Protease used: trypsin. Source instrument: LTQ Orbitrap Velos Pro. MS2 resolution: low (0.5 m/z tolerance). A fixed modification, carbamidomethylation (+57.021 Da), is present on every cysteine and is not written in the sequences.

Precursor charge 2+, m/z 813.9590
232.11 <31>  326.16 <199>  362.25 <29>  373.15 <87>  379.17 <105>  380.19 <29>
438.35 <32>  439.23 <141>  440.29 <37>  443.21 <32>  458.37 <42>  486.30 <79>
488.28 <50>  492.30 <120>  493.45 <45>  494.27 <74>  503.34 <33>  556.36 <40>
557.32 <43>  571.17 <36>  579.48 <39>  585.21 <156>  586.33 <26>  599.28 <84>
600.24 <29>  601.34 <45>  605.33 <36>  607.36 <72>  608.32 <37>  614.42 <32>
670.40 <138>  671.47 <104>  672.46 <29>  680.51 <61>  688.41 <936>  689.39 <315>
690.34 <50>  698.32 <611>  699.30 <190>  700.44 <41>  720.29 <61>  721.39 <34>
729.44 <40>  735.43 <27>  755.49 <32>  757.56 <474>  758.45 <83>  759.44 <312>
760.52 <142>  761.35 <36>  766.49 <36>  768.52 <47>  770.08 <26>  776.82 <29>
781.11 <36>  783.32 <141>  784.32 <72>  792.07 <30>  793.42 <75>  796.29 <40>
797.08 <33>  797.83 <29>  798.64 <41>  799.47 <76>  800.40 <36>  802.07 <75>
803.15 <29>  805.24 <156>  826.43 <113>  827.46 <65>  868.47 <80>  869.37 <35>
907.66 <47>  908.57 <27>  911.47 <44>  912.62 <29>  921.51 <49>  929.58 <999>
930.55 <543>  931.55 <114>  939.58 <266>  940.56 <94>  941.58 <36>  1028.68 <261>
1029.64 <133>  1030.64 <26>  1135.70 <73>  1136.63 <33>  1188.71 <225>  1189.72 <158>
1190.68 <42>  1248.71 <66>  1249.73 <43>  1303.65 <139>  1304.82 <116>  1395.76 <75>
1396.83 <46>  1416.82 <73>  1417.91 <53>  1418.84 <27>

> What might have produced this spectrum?
LPLDCVIGAPVLFGR
Estimated confidence: 99%

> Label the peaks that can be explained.
929.58 y9+; 688.41 y6+; 698.32 b6+; 930.55 y9+ isotope; 757.56 y14++; 689.39 y6+ isotope; 759.44 y7+; 939.58 b9+; 1028.68 y10+; 1188.71 y11+; 699.30 b6+ isotope; 1189.72 y11+ isotope; 805.24 precursor-H2O++; 760.52 y7+ isotope; 439.23 b4+; 1303.65 y12+; 670.40 a6+ or y6-H2O+; 1029.64 y10+ isotope; 492.30 y4+; 1304.82 y12+ isotope; 379.17 y3+; 940.56 b9+ isotope; 599.28 b5+; 868.47 b8+; 799.47 y8-NH3+; 793.42 b7-H2O+; 1395.76 b13+; 1416.82 y13+; 1135.70 b11+; 1248.71 b12+; 1417.91 y13+ isotope; 921.51 b9-H2O+; 1396.83 b13+ isotope; 493.45 y4+ isotope; 1249.73 b12+ isotope; 440.29 b4+ isotope; 800.40 y8-NH3+ isotope; 869.37 b8+ isotope; 1136.63 b11+ isotope; 232.11 y2+; 600.24 b5+ isotope; 362.25 y3-NH3+

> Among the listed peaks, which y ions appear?
y2, y3, y4, y6, y7, y9, y10, y11, y12, y13 and y14.

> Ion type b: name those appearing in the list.
b4, b5, b6, b8, b9, b11, b12 and b13.